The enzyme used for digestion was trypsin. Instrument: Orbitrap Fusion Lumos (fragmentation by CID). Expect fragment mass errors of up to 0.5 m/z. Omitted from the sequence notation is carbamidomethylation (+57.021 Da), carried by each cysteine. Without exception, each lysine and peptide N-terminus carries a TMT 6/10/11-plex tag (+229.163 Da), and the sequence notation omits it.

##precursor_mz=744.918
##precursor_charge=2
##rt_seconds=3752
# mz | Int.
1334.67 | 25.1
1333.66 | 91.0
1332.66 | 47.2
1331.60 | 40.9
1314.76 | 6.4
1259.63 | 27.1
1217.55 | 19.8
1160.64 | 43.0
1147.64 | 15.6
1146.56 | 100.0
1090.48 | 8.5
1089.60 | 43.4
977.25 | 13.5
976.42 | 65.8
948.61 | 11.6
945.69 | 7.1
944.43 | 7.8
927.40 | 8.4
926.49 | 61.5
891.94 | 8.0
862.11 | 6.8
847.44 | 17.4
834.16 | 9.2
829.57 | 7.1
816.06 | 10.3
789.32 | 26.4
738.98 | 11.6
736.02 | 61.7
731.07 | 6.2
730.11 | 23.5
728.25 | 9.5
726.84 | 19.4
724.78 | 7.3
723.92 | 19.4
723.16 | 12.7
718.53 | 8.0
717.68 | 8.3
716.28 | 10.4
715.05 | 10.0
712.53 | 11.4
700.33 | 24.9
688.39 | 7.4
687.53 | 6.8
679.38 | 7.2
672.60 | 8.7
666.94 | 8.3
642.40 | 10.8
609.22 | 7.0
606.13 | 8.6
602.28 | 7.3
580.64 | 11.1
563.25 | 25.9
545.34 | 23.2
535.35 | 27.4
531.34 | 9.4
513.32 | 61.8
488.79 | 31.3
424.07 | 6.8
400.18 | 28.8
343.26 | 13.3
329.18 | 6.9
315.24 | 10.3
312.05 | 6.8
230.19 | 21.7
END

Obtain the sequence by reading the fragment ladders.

The precursor ion at m/z 744.918 carries charge 2+, so its neutral mass is 1487.821 Da.

y series, C-terminal end first, starting from the mass of water plus a proton (19.018):
y ion 329.18: +310.16 = a mass that would fit F + Y, or M(+15.99) + Y
y ion 513.32: +184.14 = a mass that would fit A + L/I, or P + S
y ion 642.40: +129.08 = E
y ion 789.32: +146.92 = F
y ion 926.49: +137.17 = H
y ion 1146.56: +220.07 = a mass that would fit G + Y
Subtracting the last y ion from MH+: 342.27 = L/I with the terminal +229.16

b ladder from the N-terminus, baseline proton = 1.007:
b1 343.26: +342.25 = L/I with the terminal +229.16
b3 563.25: +219.99 = a mass that would fit G + Y
b4 700.33: +137.08 = H
b5 847.44: +147.11 = F
b6 976.42: +128.98 = E
b8 1160.64: +184.22 = a mass that would fit A + L/I, or P + S
b9 1217.55: +56.91 = G
b10 1314.76: +97.21 = P
From the end of the b ladder to the whole peptide (MH+, less water): 156.06 = R

Putting the steps together: L[219.99]HFE[184.22]GPR. This is not a full sequence. Each L may be isoleucine.

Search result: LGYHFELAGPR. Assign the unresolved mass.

GY weighs 220.085, for the gap of 219.99.
LA weighs 184.121, for the gap of 184.22.
The peptide's calculated mass is 1487.809 Da.

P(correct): 99%
Explained peaks:
y3-NH3: 312.05
a1: 315.24
y3: 329.18
b1: 343.26
y4 or b2: 400.18
b6++: 488.79
y5: 513.32
a3: 535.35
b3: 563.25
b9++: 609.22
y6: 642.40
b4: 700.33
p-H2O++: 736.02
y7: 789.32
b5-H2O: 829.57
b5: 847.44
y8: 926.49
y8 isotope: 927.40
b6: 976.42
b6 isotope: 977.25
y9 or b7: 1089.60
y10: 1146.56
y10 isotope: 1147.64
b8: 1160.64
b9: 1217.55
b10: 1314.76